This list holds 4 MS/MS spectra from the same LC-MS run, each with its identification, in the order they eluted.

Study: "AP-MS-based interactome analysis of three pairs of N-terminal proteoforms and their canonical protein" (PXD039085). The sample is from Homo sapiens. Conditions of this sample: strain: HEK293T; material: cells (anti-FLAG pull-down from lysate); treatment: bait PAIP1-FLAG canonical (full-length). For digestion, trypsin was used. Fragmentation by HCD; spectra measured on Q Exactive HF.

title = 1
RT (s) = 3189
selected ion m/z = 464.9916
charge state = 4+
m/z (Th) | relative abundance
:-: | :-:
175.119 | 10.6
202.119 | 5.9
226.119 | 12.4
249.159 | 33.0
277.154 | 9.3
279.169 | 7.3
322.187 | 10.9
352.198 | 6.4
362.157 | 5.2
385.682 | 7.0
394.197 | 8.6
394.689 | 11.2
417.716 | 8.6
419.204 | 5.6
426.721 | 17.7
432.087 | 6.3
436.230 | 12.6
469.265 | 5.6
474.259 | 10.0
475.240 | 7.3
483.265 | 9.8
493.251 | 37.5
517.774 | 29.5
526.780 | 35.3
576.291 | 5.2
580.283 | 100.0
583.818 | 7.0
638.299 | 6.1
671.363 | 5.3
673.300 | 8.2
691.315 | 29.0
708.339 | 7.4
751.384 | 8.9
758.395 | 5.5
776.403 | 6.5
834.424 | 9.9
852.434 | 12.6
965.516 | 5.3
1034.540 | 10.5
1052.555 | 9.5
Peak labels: 175.119 -> y1 +R, 322.187 -> y2 +F, 436.230 -> y3 +N, 493.251 -> y4 +G, 580.283 -> y5 +S, 708.339 -> y6 +Q, 277.154 -> b2 +YL, 638.299 -> b5 +SHH, 751.384 -> b6 +L, 852.434 -> b7 +T, 426.721 -> b7(2+), 965.516 -> b8 +I, 483.265 -> b8(2+), 1052.555 -> b9 +S, 526.780 -> b9(2+), 419.204 -> y3-17, 475.240 -> y4-18, 691.315 -> y6-17, 394.197 -> y7-18(2+), 394.689 -> y7-17(2+), 834.424 -> b7-18, 417.716 -> b7-18(2+), 474.259 -> b8-18(2+), 1034.540 -> b9-18, 517.774 -> b9-18(2+), 249.159 -> a2, 226.119 -> internal PQ, 352.198 -> internal HLT, 362.157 -> internal SHH
Plausible peptides:
1. YLSHHLTISPQSGNFR (99%)
Elemental formula: C83H125N25O24; Calculated mass: 1855.9329 Da; Residues whose order the peaks leave open: Y1-L2, S3-H5

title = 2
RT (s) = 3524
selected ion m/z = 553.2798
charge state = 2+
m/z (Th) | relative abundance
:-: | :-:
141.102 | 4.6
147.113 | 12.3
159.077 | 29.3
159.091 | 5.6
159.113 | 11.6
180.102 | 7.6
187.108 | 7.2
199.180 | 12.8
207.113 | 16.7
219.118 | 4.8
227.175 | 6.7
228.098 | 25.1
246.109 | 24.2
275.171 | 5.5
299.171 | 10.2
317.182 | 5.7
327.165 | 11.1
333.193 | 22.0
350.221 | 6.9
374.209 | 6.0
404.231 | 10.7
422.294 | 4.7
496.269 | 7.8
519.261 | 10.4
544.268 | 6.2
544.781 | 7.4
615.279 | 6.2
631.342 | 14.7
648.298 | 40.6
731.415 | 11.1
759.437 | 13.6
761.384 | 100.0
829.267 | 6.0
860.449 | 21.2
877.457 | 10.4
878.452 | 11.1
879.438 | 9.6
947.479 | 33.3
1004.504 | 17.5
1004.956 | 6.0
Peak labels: 147.113 -> y1 +K, 333.193 -> y2 +W, 404.231 -> y3 +A, 519.261 -> y4 +D, 648.298 -> y5 +E, 761.384 -> y6 +L, 860.449 -> y7 +V, 947.479 -> y8 +S, 1004.504 -> y9 +G, 159.077 -> b2 +TG, 246.109 -> b3 +S, 228.098 -> b3-18, 327.165 -> b4-18, 544.268 -> prec-18(2+), 159.113 -> internal SV-28, 187.108 -> internal SV, 159.091 -> imm. W
Plausible peptides:
1. TGSVLEDAWK (99%)
Elemental formula: C49H76N12O17; Calculated mass: 1104.5451 Da; Residues whose order the peaks leave open: none

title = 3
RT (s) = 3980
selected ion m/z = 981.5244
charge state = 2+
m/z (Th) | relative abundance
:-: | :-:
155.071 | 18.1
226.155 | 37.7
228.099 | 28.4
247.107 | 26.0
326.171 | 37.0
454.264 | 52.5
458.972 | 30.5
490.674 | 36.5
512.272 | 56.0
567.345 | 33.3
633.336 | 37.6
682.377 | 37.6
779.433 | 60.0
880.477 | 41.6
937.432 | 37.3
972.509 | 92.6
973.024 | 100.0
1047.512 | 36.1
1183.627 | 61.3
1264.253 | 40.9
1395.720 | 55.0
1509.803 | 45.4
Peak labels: 512.272 -> y4, 779.433 -> y7 +PAV, 880.477 -> y8 +T, 1395.720 -> y13, 226.155 -> b2 +KP, 454.264 -> b4 +EV, 567.345 -> b5 +I, 682.377 -> b6 +D, 1183.627 -> b11, 972.509 -> prec-18(2+), 973.024 -> prec-17(2+), 326.171 -> internal PEV
Plausible peptides:
1. KPEVIDASELTPAVTTYK (90%)
Elemental formula: C88H144N20O30; Calculated mass: 1961.0357 Da; Residues whose order the peaks leave open: K1-P2, E3-V4, A7-L10, P12-V14, T15-K18

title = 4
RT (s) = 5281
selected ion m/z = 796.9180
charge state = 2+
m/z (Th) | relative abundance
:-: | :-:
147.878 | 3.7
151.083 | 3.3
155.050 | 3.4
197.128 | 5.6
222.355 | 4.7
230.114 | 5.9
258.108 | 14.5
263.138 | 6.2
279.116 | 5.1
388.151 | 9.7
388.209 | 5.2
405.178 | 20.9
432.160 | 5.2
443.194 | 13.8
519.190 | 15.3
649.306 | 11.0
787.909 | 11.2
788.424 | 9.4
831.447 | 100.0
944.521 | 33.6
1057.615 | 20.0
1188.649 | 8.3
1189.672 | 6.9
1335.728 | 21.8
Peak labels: 831.447 -> y8, 944.521 -> y9 +L, 1057.615 -> y10 +I, 1188.649 -> y11 +M, 1335.728 -> y12 +F, 258.108 -> b2 +QE, 405.178 -> b3 +F, 649.306 -> b5 +MI, 388.151 -> b3-17, 519.190 -> b4-17, 230.114 -> a2, 787.909 -> prec-18(2+), 197.128 -> internal PV, 279.116 -> internal FM
Plausible peptides:
1. QEFMILPVGAANFR (90%)
Elemental formula: C73H113N19O19S; Calculated mass: 1591.8181 Da; Residues whose order the peaks leave open: Q1-E2, P7-R14